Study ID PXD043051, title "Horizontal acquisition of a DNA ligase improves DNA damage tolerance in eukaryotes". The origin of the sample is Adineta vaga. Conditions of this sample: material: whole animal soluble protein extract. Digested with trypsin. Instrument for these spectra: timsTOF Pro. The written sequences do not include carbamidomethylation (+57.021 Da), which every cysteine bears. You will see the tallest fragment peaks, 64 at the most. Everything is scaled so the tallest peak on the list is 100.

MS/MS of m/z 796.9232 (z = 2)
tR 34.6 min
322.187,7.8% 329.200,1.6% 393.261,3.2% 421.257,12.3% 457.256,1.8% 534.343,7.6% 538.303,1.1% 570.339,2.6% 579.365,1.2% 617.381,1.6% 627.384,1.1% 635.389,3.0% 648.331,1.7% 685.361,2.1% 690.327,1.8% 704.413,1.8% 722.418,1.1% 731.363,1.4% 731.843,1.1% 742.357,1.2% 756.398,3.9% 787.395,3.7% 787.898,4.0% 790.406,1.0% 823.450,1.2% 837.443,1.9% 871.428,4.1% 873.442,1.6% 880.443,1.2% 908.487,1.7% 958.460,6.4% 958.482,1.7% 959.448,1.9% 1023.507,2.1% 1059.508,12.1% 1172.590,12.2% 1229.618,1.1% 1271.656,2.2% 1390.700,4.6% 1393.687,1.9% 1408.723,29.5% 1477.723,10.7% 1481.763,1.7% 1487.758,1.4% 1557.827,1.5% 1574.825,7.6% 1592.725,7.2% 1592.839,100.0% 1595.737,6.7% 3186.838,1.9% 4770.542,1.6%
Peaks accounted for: 322.187 = b3, 393.261 = a4, 421.257 = b4, 457.256 = y4, 534.343 = b5, 570.339 = y5, 617.381 = b6-H2O, 635.389 = b6, 685.361 = y6, 704.413 = b7-H2O, 722.418 = b7, 731.363 = y14-H2O^2, 756.398 = y7, 837.443 = b8, 871.428 = y8, 908.487 = b9, 958.460 = y9, 1023.507 = b10, 1059.508 = y10, 1172.590 = y11, 1271.656 = y12, 1390.700 = y13-H2O, 1408.723 = y13, 1592.839 = precursor
ID: IAHVLTSDADIQGPR (confidence 0.99)
Mods: none
Formula: C68H113N21O23
Error: +0.0 ppm
Order not fixed by the main ion series: I1-A2, Q12-R15